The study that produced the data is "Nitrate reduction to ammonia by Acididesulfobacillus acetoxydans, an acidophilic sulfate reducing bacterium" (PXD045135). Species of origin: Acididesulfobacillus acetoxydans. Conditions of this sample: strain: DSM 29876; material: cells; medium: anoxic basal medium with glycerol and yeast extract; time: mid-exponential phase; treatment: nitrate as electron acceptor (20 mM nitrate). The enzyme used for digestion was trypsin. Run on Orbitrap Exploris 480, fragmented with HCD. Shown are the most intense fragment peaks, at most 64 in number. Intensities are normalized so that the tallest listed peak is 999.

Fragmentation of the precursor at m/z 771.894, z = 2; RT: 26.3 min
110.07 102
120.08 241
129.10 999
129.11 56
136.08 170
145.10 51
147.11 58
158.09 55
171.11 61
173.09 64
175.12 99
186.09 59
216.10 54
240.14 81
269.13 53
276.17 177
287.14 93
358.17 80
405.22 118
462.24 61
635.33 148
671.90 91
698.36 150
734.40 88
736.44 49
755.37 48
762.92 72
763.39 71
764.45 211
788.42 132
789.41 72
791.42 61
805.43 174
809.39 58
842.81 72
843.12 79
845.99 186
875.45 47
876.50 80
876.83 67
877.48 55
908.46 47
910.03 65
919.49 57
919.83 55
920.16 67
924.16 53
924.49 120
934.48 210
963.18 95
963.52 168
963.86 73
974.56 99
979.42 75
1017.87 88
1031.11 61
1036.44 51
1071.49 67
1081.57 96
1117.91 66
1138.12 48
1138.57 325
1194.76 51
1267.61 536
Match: FKEGFEAVNAAFGR
Est. probability: 99%
Also possible: none
Modifications: none
Share of listed intensity explained: 37%
Cleavages seen: 9 of 13
Assigned peaks: 175.12 = y1, 635.33 = y6, 734.40 = y7, 805.43 = y8, 934.48 = y9, 1138.57 = y11, 1267.61 = y12, 698.36 = y13(2+), 276.17 = b2, 405.22 = b3, 462.24 = b4, 809.39 = b7, 908.46 = b8, 158.09 = y1-NH3, 788.42 = y8-NH3, 120.08 = imm F, 129.11 = imm R